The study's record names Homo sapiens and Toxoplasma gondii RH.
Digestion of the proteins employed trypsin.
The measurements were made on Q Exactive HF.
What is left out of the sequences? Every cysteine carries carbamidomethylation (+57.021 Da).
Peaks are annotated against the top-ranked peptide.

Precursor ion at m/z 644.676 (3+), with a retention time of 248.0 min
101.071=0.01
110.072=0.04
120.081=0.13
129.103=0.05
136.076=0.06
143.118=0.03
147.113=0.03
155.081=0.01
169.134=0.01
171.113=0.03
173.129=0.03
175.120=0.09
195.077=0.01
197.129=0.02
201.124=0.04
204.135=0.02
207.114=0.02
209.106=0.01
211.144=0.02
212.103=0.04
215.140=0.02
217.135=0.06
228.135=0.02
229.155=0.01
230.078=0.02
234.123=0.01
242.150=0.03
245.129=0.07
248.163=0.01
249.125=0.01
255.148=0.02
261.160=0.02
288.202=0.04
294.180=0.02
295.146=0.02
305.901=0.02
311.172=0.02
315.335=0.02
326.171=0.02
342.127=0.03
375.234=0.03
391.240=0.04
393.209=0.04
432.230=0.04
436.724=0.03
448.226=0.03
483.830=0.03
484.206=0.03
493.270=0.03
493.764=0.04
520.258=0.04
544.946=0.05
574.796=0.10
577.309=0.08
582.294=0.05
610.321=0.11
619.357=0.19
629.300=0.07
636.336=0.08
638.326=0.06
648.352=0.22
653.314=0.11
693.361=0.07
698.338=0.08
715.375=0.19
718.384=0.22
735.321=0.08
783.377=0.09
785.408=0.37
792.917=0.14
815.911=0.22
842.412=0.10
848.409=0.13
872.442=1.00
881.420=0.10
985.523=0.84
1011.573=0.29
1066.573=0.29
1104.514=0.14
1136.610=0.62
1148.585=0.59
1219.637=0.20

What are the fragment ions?
175.12 -> y1 +R, 288.20 -> y2 +I, 375.23 -> y3 +S, 648.35 -> y5 +CL, 785.41 -> y6 +H, 393.21 -> y6^2+, 872.44 -> y7 +S, 436.72 -> y7^2+, 985.52 -> y8 +L, 493.27 -> y8^2+, 1148.59 -> y9 +Y, 574.80 -> y9^2+, 1219.64 -> y10 +A, 610.32 -> y10^2+, 171.11 -> b2 +LG, 815.91 -> y14-H2O^2+, 143.12 -> a2, 173.13 -> LS-CO internal, 201.12 -> LS internal, 242.15 -> LQ internal, 101.07 -> imm(Q), 110.07 -> imm(H), 136.08 -> imm(Y)

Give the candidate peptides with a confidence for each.
LGLQETAAYLSHCLSIR (high, 99%)

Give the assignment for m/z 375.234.
m/z: 375.234 | Ion: y3 | Description: the last 3 residues (SIR), charge 1+

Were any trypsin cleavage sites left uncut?
Missed cleavages: none.

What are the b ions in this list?
b2.

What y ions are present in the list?
y1, y2, y3, y5, y6, y7, y8, y9 and y10.